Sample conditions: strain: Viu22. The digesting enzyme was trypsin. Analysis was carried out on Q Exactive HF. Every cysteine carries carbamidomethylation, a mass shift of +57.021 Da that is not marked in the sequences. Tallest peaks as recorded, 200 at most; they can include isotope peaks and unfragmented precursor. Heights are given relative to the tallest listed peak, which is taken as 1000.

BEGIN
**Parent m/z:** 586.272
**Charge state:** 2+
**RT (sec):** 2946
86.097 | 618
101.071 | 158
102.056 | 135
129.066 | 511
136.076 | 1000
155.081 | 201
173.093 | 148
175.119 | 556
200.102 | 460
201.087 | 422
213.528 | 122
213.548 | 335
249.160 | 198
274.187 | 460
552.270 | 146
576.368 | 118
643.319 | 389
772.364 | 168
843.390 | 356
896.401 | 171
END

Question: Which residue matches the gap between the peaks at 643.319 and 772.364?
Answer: The spacing comes out at 129.045. That corresponds to glutamate (E), residue mass 129.043.

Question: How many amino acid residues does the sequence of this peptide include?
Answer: The peptide is 11 residues long.

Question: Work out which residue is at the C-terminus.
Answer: Arginine, R.

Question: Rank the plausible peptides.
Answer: GAAEAEYASFR [0.99]

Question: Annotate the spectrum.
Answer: 101.071 a(2); 102.056 E immonium; 129.066 b(2); 136.076 Y immonium; 173.093 int(AE-CO); 175.119 y(1); 200.102 b(3); 201.087 int(AE); 643.319 y(5); 772.364 y(6); 843.390 y(7)

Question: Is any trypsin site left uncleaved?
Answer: Zero missed sites.

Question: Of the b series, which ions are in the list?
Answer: b2 and b3.

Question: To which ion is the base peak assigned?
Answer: What appears at m/z 136.076 is Y immonium, namely the immonium ion of tyrosine.

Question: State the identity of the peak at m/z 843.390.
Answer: The signal at m/z 843.390 corresponds to y(7), namely the last 7 residues (AEYASFR), charge 1+.